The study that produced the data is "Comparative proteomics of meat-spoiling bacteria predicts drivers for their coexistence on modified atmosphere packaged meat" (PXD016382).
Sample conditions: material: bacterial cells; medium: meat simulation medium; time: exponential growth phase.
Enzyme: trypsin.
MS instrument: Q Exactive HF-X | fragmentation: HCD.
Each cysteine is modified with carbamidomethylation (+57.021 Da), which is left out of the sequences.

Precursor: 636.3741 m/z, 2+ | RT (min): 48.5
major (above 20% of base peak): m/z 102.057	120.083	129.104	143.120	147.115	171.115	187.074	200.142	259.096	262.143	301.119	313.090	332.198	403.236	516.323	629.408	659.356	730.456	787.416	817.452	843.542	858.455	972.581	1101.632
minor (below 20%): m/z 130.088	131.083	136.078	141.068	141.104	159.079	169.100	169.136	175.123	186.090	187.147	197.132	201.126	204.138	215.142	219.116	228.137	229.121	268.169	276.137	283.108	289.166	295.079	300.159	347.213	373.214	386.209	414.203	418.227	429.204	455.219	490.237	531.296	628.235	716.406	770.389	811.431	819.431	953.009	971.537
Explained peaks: y1 +K = 147.115, y3 +GQ = 332.198, y4 +A = 403.236, y5 +I = 516.323, y6 +L = 629.408, y7 +T = 730.456, y8 +L = 843.542, y9 +E = 972.581, y10 +E = 1101.632, b2 +AV = 171.115, b3 +E = 300.159, b4 +E = 429.204, y1-H2O = 129.104, y1-NH3 = 130.088, y4-NH3 = 386.209, a2 = 143.120, immonium E = 102.057
Hits:
#1 AVEELTLIAGQK, near certain
Mods: none
Monoisotopic mass: 1270.7133 Da
Error: +16.0 ppm
Matched intensity: 42%
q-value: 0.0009
From protein: Large ribosomal subunit protein uL5 (rplE, A0A1D2KUG4)
Position in protein: 53-64
Species: Brochothrix thermosphacta
Precursor neutral mass: 1270.734 Da